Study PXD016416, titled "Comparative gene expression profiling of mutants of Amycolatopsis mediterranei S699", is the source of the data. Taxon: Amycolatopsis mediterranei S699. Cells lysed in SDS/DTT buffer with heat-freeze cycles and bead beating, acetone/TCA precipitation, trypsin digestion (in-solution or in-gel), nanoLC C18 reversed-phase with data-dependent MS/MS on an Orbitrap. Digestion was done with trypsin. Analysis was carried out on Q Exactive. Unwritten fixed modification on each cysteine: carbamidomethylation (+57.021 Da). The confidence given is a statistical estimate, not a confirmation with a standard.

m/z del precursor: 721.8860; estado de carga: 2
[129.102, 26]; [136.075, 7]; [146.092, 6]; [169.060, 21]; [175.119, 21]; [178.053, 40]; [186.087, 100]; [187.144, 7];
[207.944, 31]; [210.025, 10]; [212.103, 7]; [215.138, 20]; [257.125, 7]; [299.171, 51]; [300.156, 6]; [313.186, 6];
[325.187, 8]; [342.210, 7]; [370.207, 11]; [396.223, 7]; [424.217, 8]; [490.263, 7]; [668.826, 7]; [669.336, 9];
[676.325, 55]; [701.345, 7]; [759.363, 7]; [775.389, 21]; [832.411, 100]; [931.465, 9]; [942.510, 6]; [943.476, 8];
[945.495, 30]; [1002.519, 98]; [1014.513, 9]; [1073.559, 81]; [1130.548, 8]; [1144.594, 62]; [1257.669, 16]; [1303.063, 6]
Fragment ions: 175.119 is y(1) +R, 490.263 is y(4) +ESV, 676.325 is y(6) +GE, 775.389 is y(7) +V, 832.411 is y(8) +G, 945.495 is y(9) +L, 1002.519 is y(10) +G, 1073.559 is y(11) +A, 1144.594 is y(12) +A, 1257.669 is y(13) +L, 186.087 is b(2) +GQ, 299.171 is b(3) +L, 370.207 is b(4) +A, 169.060 is b(2)-NH3, 424.217 is b(5)-NH3, 342.210 is a(4), 313.186 is internal QLA
Leading candidate: GQLAAGLGVGEESVR [99%]
Formula: C60H103N19O22 | Monoisotopic mass: 1441.7525 Da | Error: +3.4 ppm | From protein: Carbon-monoxide dehydrogenase large subunit (RAM_26720, A0A9R0P026) | Protein positions: 206-220 | Species: Amycolatopsis mediterranei | Order not fixed by the main ion series: G1-Q2, G10-E11, E12-V14